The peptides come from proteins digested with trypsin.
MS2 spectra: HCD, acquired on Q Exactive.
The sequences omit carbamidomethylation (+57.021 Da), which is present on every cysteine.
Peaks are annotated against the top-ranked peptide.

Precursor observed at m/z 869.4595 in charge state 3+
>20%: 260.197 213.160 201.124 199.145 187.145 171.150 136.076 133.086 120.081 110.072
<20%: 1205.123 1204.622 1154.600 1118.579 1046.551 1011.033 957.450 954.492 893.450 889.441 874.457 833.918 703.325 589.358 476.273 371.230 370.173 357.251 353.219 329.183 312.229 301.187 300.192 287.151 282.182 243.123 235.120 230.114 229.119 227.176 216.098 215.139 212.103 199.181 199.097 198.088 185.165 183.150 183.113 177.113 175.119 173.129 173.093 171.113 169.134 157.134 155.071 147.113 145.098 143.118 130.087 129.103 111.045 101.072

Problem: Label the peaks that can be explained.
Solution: y1 +K (147.113); y2 +I (260.197); y4 +SE (476.273); y5 +L (589.358); y12^2+ (833.918); y14^2+ +LQ (954.492); y15^2+ +I (1011.033); y16^2+ +A (1046.551); y18^2+ +GS (1118.579); y20^2+ +TA (1204.622); b2 +VV (199.145); b3 +T (300.192); b4 +A (371.230); y1-H2O (129.103); y1-NH3 (130.087); y13-NH3^2+ (889.441); b3-H2O (282.182); b4-H2O (353.219); a2 (171.150); internal-TA-CO (145.098); internal-TA (173.093); internal-VT-CO (173.129); internal-VT-H2O (183.113); internal-VL-CO (185.165); internal-AGS-H2O (198.088); internal-IL-CO (199.181); internal-VT (201.124); internal-TAG-H2O (212.103); internal-VL (213.160); internal-AGS (216.098); internal-IL (227.176); internal-EV (229.119); internal-TAG (230.114); internal-VTAG (329.183); immonium Q (101.072); immonium H (110.072); immonium F (120.081); immonium Y (136.076); y20^2+ 13C (1205.123)

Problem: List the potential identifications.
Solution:
1) VVTAGSAILQK(gg)CHFYEVLSEIK (0.99)

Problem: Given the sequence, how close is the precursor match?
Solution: The calculated m/z is 869.4597, so the error is -0.3 ppm.

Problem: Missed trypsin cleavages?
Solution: No site was missed.

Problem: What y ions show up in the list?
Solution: y1, y2, y4, y5, y12, y14, y15, y16, y18 and y20.

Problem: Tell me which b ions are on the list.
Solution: b2, b3 and b4.